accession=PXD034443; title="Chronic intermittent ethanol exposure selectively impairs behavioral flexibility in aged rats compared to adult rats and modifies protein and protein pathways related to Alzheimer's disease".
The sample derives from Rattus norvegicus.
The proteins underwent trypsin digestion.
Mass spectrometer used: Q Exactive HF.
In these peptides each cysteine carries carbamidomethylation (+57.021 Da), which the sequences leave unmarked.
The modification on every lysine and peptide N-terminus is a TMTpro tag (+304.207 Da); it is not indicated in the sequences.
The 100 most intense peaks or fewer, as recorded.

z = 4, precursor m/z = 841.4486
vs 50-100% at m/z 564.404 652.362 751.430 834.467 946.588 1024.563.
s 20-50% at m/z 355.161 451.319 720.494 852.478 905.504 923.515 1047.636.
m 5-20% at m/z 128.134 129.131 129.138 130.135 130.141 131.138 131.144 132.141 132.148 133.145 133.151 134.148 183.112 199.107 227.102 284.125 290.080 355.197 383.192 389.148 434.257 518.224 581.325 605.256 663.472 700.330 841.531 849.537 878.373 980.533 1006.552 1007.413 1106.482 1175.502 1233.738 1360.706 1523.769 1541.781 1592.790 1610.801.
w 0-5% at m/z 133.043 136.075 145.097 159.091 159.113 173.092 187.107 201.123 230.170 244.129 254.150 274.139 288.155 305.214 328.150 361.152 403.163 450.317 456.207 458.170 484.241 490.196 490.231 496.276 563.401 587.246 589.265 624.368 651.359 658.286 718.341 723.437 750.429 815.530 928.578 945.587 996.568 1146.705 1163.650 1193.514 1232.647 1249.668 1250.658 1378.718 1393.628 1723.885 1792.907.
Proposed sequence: EFAVTATPEQYSLCEVSVTPEGVIK, probability 0.99
Modified residues: only the fixed ones; Molecular formula: C138[13C]14H242N30[15N]4O48S; Precursor mass error: +1.2 ppm; Bonds covered: 19 of 24; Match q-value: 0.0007; Residues whose order the peaks leave open: P8-E9, S12-V16
Marked peaks: y1 = 451.319, y2 = 564.404, y3 = 663.472, y4 = 720.494, y5 = 849.537, y6 = 946.588, y7 = 1047.636, y8 = 1146.705, y9 = 1233.738, b1 = 434.257, b2 = 581.325, b3 = 652.362, b4 = 751.430, b5 = 852.478, b6 = 923.515, b7 = 1024.563, b9 = 1250.658, b10 = 1378.718, b11 = 1541.781, y6-H2O = 928.578, b5-H2O = 834.467, b6-H2O = 905.504, b7-H2O = 1006.552, b9-H2O = 1232.647, b10-H2O = 1360.706, b11-H2O = 1523.769, b12-H2O = 1610.801, b13-H2O = 1723.885, a3 = 624.368, a4 = 723.437, a7 = 996.568, int TA-CO = 145.097, int VS-CO = 159.113, int TA = 173.092, int VT-H2O = 183.112, int VS = 187.107, int TP = 199.107, int VT = 201.123, int PE = 227.102, int TAT = 274.139, int PEG = 284.125, int SVT = 288.155, int CE = 290.080, int TPE = 328.150, int PEQ = 355.161, int SLC = 361.152, int PEGV = 383.192, int CEV = 389.148, int LCE = 403.163, int TPEQ = 456.207, int SLCE = 490.196, int PEGVI = 496.276, int PEQY = 518.224, int PEQYS = 605.256, int PEQYSL = 718.341, Imm-C(cam) = 133.043, Imm-Y = 136.075, intact tag = 305.214, tag reporter = 128.134, tag reporter = 129.131, tag reporter = 129.138, tag reporter = 130.135, tag reporter = 130.141, tag reporter = 131.138, tag reporter = 131.144, tag reporter = 132.141, tag reporter = 132.148, tag reporter = 133.145, tag reporter = 133.151, tag reporter = 134.148